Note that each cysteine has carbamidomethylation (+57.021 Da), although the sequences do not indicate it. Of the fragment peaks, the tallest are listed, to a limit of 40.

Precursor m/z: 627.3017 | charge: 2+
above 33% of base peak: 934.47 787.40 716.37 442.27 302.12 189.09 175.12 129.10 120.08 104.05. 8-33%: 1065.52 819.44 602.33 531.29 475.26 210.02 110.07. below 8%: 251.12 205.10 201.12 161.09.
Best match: STMFANALQDR (almost certain, 99%)
Modified residues: none | Elemental formula: C52H84N16O18S | Calculated monoisotopic mass: 1252.5870 Da | Precursor error: +1.5 ppm | Matched intensity: 73% | Bonds covered: 7 of 10 | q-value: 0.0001 | Protein: Lipoprotein (PP_2003, Q88LD2) | Residues: 146-156 | Measured neutral mass: 1252.589 Da
Peaks accounted for: 104.05 -> M immonium | 120.08 -> F immonium | 161.09 -> a2 | 175.12 -> y1 | 189.09 -> b2 | 302.12 -> b3-H2O | 531.29 -> y4 | 602.33 -> y5 | 716.37 -> y6 | 787.40 -> y7 | 934.47 -> y8 | 1065.52 -> y9

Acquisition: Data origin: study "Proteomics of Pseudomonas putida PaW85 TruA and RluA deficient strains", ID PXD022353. This sample is of Pseudomonas putida KT2440 origin. Recorded for this sample: strain: PaW85 (KT2440 isogenic); material: whole cells; genotype: truA deletion; medium: M9 glucose + casamino acids; time: mid-log phase. Proteolytic enzyme: trypsin. Spectrometer: LTQ Orbitrap XL.